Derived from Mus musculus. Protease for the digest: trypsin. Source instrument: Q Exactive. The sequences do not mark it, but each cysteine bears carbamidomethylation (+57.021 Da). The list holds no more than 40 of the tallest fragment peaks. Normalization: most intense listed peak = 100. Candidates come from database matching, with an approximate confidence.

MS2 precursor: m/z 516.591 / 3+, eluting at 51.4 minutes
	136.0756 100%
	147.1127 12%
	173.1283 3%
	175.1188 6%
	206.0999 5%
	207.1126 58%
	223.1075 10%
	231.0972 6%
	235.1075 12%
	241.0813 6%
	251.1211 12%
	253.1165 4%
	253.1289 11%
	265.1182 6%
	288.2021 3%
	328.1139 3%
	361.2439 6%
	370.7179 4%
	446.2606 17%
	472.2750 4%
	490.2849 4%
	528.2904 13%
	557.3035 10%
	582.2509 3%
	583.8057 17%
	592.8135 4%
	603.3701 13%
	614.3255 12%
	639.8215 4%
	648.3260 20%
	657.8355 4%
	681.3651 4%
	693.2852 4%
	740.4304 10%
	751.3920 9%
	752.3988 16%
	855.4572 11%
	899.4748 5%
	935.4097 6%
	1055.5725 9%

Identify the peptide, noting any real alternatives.
AYEESLDHLETLK
Estimated confidence: 99%
Not ruled out: none

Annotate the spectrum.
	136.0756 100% imm. Y
	147.1127 12% y1
	173.1283 3% ?
	175.1188 6% ?
	206.0999 5% ?
	207.1126 58% a2
	223.1075 10% ?
	231.0972 6% int. ET
	235.1075 12% b2
	241.0813 6% ?
	251.1211 12% ?
	253.1165 4% ?
	253.1289 11% ?
	265.1182 6% ?
	288.2021 3% ?
	328.1139 3% ?
	361.2439 6% y3
	370.7179 4% y6++
	446.2606 17% ?
	472.2750 4% y4-H2O
	490.2849 4% y4
	528.2904 13% y9++
	557.3035 10% ?
	582.2509 3% ?
	583.8057 17% y10-H2O++
	592.8135 4% y10++
	603.3701 13% y5
	614.3255 12% ?
	639.8215 4% ?
	648.3260 20% y11-H2O++
	657.8355 4% ?
	681.3651 4% ?
	693.2852 4% ?
	740.4304 10% y6
	751.3920 9% ?
	752.3988 16% ?
	855.4572 11% y7
	899.4748 5% ?
	935.4097 6% ?
	1055.5725 9% y9